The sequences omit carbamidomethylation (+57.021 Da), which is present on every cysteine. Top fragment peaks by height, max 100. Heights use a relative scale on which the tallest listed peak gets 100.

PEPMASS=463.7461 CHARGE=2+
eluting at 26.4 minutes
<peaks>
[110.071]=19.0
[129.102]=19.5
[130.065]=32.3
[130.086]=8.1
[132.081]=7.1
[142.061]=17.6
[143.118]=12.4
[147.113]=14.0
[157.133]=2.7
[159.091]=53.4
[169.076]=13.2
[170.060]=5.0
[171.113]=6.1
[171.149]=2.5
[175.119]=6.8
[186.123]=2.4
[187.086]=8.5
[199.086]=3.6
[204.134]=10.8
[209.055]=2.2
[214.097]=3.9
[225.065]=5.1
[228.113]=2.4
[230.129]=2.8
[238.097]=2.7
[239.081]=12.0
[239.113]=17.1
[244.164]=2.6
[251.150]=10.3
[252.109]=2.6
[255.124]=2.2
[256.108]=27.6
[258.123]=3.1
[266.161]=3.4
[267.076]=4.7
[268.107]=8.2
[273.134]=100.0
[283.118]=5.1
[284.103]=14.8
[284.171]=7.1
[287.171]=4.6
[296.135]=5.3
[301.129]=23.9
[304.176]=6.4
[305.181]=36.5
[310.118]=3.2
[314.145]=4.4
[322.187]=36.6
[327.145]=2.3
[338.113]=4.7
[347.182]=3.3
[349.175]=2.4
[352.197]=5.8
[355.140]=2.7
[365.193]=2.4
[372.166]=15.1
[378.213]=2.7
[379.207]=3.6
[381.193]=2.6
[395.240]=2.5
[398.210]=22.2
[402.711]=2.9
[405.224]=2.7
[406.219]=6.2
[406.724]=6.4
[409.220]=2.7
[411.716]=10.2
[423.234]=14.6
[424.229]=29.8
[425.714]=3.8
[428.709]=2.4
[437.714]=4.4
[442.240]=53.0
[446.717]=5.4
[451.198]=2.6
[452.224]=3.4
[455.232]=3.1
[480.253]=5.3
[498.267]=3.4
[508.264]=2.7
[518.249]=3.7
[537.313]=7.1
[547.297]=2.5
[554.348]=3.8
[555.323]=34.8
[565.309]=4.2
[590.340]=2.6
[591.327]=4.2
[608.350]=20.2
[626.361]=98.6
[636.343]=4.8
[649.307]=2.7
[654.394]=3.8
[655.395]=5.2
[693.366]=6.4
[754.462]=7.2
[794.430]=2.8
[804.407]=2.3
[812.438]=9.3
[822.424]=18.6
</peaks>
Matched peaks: 110.071 is imm. H; 129.102 is y(1)-H2O; 130.086 is y(1)-NH3; 147.113 is y(1); 159.091 is imm. W; 186.123 is y(2)-H2O; 204.134 is y(2); 230.129 is internal WA-CO; 239.113 is internal HT; 251.150 is internal IH; 258.123 is internal WA; 273.134 is a(2); 283.118 is b(2)-H2O; 284.103 is b(2)-NH3; 287.171 is y(3)-H2O; 296.135 is internal HTG; 301.129 is b(2); 305.181 is y(3); 322.187 is internal AIH; 352.197 is internal IHT; 355.140 is b(3)-NH3; 372.166 is b(3); 398.210 is y(7)-NH3²⁺; 406.724 is y(7)²⁺; 409.220 is internal IHTG; 423.234 is internal AIHT; 424.229 is y(4)-H2O; 442.240 is y(4); 455.232 is precursor-NH3²⁺; 508.264 is internal WAIH; 537.313 is y(5)-H2O; 555.323 is y(5); 608.350 is y(6)-H2O; 626.361 is y(6); 794.430 is y(7)-H2O; 812.438 is y(7)
Peptide: NWAIHTGK, confident
Modifications: none
Theoretical neutral mass: 925.4770 Da
Precursor mass error: +0.7 ppm
Matched intensity: 66%
Bonds covered: 7 of 7
Species: Homo sapiens
Order taken from the database: none

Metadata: In terms of species, the sample is from Homo sapiens. The sample: clinical group: histologically normal; time: adult; material: CD8+ T cells; extract: basic reversed-phase peptide fractionation; method: basic reversed-phase fractionation, LTQ Orbitrap Elite; fraction: 11. The digestion used trypsin. Note that fragmentation was by HCD.